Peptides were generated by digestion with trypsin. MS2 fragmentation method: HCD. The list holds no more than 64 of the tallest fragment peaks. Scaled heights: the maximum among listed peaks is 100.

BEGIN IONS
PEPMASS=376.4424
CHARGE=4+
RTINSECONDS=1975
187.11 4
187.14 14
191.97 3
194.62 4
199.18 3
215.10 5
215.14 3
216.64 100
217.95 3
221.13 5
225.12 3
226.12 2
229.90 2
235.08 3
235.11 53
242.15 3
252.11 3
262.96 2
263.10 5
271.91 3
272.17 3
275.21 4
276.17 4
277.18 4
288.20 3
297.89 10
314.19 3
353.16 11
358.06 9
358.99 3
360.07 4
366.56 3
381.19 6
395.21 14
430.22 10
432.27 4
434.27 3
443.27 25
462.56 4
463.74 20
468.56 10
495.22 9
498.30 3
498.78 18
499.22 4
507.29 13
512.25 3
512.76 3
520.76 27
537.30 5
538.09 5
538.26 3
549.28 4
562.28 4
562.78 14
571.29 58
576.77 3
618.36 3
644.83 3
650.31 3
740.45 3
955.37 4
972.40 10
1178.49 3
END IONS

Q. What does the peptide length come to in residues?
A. Its length is 12 residues.

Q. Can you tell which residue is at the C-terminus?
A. Residue: arginine (R).

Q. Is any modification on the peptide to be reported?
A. Nope.

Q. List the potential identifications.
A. VDFTNHLEDTRR
Probability correct: 0.99
Also possible: n/a

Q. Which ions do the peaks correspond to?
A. 216.64 y3++ +TRR; 226.12 y5+++ +ED; 395.21 y6++ +L; 463.74 y7++ +H; 520.76 y8++ +N; 571.29 y9++ +T; 381.19 y9+++; 644.83 y10++ +F; 430.22 y10+++; 468.56 y11+++ +D; 215.10 b2+ +VD; 314.19 y2-NH3+; 512.25 y8-NH3++; 562.28 y9-H2O++; 562.78 y9-NH3++; 187.11 a2+; 235.11 int DF-CO; 252.11 int NH; 263.10 int DF; 353.16 int TNH; 495.22 int HLED